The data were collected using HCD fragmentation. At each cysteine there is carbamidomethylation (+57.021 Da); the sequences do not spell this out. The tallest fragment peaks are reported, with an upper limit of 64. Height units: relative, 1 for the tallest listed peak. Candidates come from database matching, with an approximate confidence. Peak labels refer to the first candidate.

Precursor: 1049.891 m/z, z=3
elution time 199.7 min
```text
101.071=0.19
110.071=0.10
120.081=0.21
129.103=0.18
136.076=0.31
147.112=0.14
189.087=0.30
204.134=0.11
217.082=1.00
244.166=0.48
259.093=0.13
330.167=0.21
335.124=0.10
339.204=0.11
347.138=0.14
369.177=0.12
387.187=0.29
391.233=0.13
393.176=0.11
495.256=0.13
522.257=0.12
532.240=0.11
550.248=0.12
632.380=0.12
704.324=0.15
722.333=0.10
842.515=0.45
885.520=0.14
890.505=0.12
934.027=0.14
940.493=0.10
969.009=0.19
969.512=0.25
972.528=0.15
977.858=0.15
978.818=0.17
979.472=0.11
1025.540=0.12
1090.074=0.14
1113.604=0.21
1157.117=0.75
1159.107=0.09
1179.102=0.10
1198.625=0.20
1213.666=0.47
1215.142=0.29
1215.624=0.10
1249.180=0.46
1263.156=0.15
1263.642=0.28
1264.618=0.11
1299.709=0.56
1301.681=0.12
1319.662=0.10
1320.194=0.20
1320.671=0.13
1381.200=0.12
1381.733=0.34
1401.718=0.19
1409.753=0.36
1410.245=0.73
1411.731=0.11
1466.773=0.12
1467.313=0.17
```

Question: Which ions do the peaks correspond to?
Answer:
mz,ion
217.08,b2
1157.12,y20^2+
1410.25,y25^2+ isotope
1299.71,y23^2+
244.17,y2
1213.67,y21^2+
1249.18,y22^2+
842.52,y7
1409.75,y25^2+
136.08,immonium Y
189.09,a2
387.19,b4
330.17,b3
1113.60,y19^2+
120.08,immonium F
101.07,immonium Q
129.10,y1-H2O
704.32,b7-H2O
977.86,y26^3+
147.11,y1
934.03,y16^2+
391.23,y3
369.18,b4-H2O
522.26,a5
550.25,b5
890.51,y15^2+
632.38,y5
532.24,b5-H2O
393.18,int GYTA
339.20,int PIQ
110.07,immonium H
722.33,b7

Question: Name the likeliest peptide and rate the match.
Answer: {"SEIGYTALSETESPRLFSSHLPIQLFPK": "90%"}